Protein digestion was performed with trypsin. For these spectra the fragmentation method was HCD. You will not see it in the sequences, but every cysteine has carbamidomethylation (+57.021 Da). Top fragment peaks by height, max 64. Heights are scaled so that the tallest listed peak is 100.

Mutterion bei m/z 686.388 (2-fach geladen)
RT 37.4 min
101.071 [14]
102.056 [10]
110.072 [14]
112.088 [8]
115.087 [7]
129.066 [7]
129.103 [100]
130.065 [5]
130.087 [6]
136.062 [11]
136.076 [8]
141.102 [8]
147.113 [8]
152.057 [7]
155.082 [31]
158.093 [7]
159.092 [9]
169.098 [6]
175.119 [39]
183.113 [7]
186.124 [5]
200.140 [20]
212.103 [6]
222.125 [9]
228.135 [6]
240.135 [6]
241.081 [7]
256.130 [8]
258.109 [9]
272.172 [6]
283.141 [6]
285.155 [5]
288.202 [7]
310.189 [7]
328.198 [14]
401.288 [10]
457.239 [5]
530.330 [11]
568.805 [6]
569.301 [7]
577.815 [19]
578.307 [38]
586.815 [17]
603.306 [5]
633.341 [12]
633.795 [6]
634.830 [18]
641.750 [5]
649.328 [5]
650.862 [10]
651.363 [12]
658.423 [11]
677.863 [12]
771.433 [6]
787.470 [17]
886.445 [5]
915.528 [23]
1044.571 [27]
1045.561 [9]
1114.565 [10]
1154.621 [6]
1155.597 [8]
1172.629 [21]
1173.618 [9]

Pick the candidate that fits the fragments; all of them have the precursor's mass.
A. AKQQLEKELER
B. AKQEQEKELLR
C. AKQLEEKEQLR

B - AKQEQEKELLR.

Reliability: confident, 99%
Matched peaks: 101.071 (Q immonium), 102.056 (E immonium), 112.088 (R-NH3 immonium), 158.093 (y1-NH3), 175.119 (y1), 183.113 (b2-NH3), 200.140 (b2), 258.109 (internal QE), 288.202 (y2), 310.189 (b3-H2O), 328.198 (b3), 401.288 (y3), 457.239 (b4), 530.330 (y4), 577.815 (y9-H2O^2), 578.307 (y9-NH3^2), 586.815 (y9^2), 650.862 (y10^2), 651.363 (y10^2+i), 658.423 (y5), 787.470 (y6), 915.528 (y7), 1044.571 (y8), 1154.621 (y9-H2O), 1155.597 (y9-NH3), 1172.629 (y9)